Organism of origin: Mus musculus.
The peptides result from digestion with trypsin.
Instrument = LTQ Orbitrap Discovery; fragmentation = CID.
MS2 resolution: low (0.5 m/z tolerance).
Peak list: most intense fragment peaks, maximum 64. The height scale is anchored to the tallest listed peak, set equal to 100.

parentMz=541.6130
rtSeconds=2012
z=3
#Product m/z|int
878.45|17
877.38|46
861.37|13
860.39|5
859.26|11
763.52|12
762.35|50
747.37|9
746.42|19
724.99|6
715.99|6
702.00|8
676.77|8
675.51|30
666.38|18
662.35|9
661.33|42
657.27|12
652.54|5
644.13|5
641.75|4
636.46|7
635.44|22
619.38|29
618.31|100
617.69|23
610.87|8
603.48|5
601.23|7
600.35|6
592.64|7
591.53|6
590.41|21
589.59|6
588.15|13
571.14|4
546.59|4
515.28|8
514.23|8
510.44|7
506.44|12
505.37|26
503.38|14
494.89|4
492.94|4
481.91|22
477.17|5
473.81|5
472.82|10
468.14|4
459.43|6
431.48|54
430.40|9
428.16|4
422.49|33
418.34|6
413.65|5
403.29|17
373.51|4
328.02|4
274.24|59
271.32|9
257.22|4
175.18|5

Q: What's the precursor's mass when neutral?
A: 1621.817 Da = 3 × (m/z − 1.00728).

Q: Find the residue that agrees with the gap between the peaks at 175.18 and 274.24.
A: They sit 99.06 apart, and that matches valine (V) (residue mass 99.07).

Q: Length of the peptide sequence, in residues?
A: Length: 13 residues.

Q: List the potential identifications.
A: NRFSLKDTEEEVR
Assignment confidence: near certain
Other candidates: nothing close

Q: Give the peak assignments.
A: y1+ +R (175.18), y2+ +V (274.24), y3+ +E (403.29), y5+ +EE (661.33), y6+ +T (762.35), y7+ +D (877.38), y8++ +K (503.38), y10++ +SL (603.48), y11++ +F (676.77), b3+ +NRF (418.34), b4+ +S (505.37), b5+ +L (618.31), b6+ +K (746.42), b7+ +D (861.37), b7++ (431.48), b8++ +T (481.91), b10++ +EE (610.87), b11++ +E (675.51), b12++ +V (724.99), y4-H2O+ (514.23), y7-H2O++ (430.40), b5-H2O+ (600.35), b7-H2O++ (422.49), b8-H2O++ (472.82), b11-H2O++ (666.38), b4+ isotope (506.44), b5+ isotope (619.38), y5+ isotope (662.35), b6+ isotope (747.37), y6+ isotope (763.52), y7+ isotope (878.45)

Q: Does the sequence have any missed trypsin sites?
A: 2; cleavage was missed after R2 and K6.

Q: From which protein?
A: Ryanodine receptor 2 (Ryr2, E9Q401), residues 3493 to 3505.

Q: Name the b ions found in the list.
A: b3, b4, b5, b6, b7, b8, b10, b11 and b12.

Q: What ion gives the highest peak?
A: What appears at m/z 618.31 is b5+, namely the first 5 residues (NRFSL), charge 1+.